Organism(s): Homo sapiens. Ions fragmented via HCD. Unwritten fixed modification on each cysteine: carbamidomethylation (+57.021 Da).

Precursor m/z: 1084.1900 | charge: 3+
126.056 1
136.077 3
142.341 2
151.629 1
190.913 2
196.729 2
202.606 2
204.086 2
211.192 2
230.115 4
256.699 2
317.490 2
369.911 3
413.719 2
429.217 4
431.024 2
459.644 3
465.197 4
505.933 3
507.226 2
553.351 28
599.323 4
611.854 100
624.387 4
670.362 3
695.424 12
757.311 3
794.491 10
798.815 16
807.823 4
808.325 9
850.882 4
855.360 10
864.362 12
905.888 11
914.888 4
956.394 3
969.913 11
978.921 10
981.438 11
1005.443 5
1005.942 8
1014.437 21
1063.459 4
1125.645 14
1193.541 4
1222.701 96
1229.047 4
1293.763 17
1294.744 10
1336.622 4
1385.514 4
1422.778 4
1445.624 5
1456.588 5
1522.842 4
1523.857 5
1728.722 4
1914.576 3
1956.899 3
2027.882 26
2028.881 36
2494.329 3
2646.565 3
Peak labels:
  136.077 Imm-Y
  230.115 int(TQ)
  429.217 int(APPY)
  553.351 y5
  599.323 int(PPYAVA)
  611.854 y12^2
  624.387 y6
  695.424 y7
  794.491 y8
  798.815 b17-18^2
  807.823 b17^2
  808.325 b17^2 iso1
  855.360 b18-18^2
  864.362 b18^2
  905.888 b19-18^2
  914.888 b19^2
  969.913 b20-18^2
  978.921 b20^2
  1005.443 b21-18^2
  1005.942 b21-18^2 iso1
  1014.437 b21^2
  1125.645 y11
  1222.701 y12
  1522.842 y15
  1523.857 y15 iso1
  2027.882 b21
  2028.881 b21 iso1
Possible peptides:
1. PEEGEGGYHGDEGAAGTITQAPPYAVAAPPLAR with an M+1 precursor (0.90)
Modifications: none
Molecular formula: C142H213N39O49
Calculated mass: 3248.5374 Da
Backbone bonds with an ion: 10 of 32
Protein: Cdc42 effector protein 4 (CDC42EP4, Q9H3Q1)
Protein positions: 232-264
Measured neutral mass: 3249.548 Da (M+1 peak)
Residues whose order the peaks leave open: P1-T17, P23-A25, P29-R33